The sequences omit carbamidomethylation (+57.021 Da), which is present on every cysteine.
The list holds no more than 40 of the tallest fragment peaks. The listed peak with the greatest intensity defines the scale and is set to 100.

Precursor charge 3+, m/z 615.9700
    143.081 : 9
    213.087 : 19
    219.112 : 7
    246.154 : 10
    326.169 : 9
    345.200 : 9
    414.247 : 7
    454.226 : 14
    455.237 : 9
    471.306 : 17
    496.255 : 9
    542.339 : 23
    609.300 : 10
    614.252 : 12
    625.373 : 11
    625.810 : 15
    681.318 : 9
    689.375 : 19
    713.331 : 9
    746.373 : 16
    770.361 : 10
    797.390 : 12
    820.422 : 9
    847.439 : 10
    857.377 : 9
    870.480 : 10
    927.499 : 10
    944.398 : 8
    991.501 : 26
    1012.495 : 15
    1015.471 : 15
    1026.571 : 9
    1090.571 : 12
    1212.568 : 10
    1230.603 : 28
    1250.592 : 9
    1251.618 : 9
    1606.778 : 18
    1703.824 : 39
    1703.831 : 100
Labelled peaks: 471.306 is y4+; 542.339 is y5+; 689.375 is y6+; 847.439 is y8+; 991.501 is y10+; 496.255 is y10++; 1090.571 is y11+; 1250.592 is y12+; 625.810 is y12++; 746.373 is y14++; 1606.778 is y15+; 1703.824 is y16+; 143.081 is b2+; 870.480 is y9-CH4SO+; 927.499 is y10-CH4SO+; 1026.571 is y11-CH4SO+; 681.318 is y13-NH3++; 326.169 is int PDL; 713.331 is int PDLQCV
Candidate: AAPDLQCVGSSAM(+15.99)APARK, probability 0.99
Formula: C75H128N24O26S2 | Theoretical neutral mass: 1844.8873 Da | Precursor error: +0.5 ppm | Cleavages seen: 10 of 17 | Measured neutral mass: 1844.888 Da

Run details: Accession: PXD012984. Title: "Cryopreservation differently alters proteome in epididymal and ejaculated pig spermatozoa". Species sampled: Sus scrofa domesticus. Conditions of this sample: material: spermatozoa. Proteolytic enzyme: trypsin. Run on TripleTOF 5600.